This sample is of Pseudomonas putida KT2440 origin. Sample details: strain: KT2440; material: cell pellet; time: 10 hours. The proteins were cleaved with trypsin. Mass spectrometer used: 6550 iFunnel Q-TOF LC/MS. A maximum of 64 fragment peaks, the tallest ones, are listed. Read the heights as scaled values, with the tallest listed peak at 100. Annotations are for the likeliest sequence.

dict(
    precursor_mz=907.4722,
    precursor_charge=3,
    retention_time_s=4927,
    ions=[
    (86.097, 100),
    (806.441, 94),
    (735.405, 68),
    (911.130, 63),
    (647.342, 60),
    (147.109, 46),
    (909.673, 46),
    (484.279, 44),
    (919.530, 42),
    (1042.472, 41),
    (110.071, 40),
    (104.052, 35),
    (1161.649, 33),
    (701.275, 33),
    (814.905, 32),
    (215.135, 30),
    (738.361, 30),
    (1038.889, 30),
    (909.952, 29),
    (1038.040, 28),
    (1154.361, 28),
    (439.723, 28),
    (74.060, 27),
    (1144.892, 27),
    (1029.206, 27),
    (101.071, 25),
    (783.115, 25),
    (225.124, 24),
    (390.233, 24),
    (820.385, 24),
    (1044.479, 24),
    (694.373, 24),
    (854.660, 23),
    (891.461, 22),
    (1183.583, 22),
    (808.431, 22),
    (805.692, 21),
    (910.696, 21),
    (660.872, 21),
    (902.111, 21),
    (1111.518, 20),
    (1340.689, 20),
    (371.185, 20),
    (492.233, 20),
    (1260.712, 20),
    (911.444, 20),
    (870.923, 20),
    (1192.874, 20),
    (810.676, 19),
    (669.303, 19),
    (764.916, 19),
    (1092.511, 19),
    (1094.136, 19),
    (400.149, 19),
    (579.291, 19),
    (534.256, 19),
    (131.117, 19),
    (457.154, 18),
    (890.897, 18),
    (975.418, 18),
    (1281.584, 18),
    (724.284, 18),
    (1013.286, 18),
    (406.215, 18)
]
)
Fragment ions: y1++ +K at 74.060, y6 at 735.405, y7 +A at 806.441, y8 +L at 919.530, y10 +EI at 1161.649, y11 +V at 1260.712, b3 +IEQ at 371.185, b4 +L at 484.279, b5 +Y at 647.342, b7 +PF at 891.461, b2-H2O at 225.124, a2 at 215.135, PEDD internal at 457.154, EQLY internal at 534.256, PFPEDD internal at 701.275, imm(L/I) at 86.097, imm(Q) at 101.071
Potential peptides:
1. IEQLYPFPEDDLVEILAPYTNLK | 90%
Monoisotopic mass: 2719.3997 Da; Precursor error: -1.8 ppm; Protein's organism: Pseudomonas putida; Order not shown by the fragments: I1-Q3, P6-F7, P8-L12, E14-I15, P18-L22